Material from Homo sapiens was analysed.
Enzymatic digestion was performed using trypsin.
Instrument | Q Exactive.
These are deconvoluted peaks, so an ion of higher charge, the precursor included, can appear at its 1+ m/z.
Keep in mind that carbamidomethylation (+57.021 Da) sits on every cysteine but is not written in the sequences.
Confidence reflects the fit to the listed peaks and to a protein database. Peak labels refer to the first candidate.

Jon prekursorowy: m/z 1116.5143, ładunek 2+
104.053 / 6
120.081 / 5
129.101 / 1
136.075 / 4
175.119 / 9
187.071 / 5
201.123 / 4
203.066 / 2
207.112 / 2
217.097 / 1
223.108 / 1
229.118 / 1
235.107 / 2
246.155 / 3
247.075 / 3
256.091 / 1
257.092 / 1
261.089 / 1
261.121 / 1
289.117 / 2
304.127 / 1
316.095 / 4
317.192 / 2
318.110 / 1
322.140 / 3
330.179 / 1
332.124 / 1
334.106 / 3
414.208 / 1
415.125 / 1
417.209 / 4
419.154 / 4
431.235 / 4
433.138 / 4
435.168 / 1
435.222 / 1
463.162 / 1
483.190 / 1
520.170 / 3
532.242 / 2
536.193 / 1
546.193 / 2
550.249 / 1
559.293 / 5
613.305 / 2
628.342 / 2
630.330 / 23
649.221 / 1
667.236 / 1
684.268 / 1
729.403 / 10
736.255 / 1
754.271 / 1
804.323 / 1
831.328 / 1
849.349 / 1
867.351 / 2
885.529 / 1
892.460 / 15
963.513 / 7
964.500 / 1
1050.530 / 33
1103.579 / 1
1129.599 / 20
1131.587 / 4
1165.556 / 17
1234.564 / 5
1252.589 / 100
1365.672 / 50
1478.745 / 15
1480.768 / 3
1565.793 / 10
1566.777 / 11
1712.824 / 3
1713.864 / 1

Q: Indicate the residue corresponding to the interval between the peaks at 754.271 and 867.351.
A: The interval measures 113.080 and matches leucine or isoleucine (L/I), residue mass 113.084.

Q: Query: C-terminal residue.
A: It is arginine (R).

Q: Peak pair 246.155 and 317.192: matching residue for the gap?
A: The difference is 71.037, which corresponds to alanine (A), residue mass 71.037.

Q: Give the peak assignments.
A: 175.119 (y1) | 246.155 (y2) | 317.192 (y3) | 431.235 (y4) | 559.293 (y5) | 630.330 (y6) | 729.403 (y7) | 892.460 (y8) | 1050.530 (y10) | 1165.556 (y11) | 1252.589 (y12) | 1365.672 (y13) | 1478.745 (y14) | 1565.793 (y15) | 187.071 (b2) | 318.110 (b3) | 433.138 (b4) | 520.170 (b5) | 667.236 (b6) | 754.271 (b7) | 867.351 (b8) | 414.208 (y4-NH3) | 613.305 (y6-NH3) | 415.125 (b4-H2O) | 649.221 (b6-H2O) | 736.255 (b7-H2O) | 849.349 (b8-H2O) | 201.123 (internal SL) | 203.066 (internal DS) | 207.112 (internal SF-CO) | 217.097 (internal SF-H2O) | 235.107 (internal SF) | 247.075 (internal MD) | 261.089 (internal EM) | 304.127 (internal SFS-H2O) | 316.095 (internal MDS-H2O) | 322.140 (internal SFS) | 334.106 (internal MDS) | 435.222 (internal SFSL) | 104.053 (imm(M)) | 120.081 (imm(F)) | 136.075 (imm(Y))

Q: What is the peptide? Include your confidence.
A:
1) GEMDSFSLISDSAYVAQNAAR | almost certain, 99%

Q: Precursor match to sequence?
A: Calc. m/z 1116.5155, error -1.1 ppm.

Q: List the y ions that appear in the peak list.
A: y1, y2, y3, y4, y5, y6, y7, y8, y10, y11, y12, y13, y14 and y15.

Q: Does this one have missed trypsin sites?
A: No missed sites.

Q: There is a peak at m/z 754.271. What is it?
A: The signal at m/z 754.271 corresponds to b7, namely the first 7 residues (GEMDSFS), charge 1+.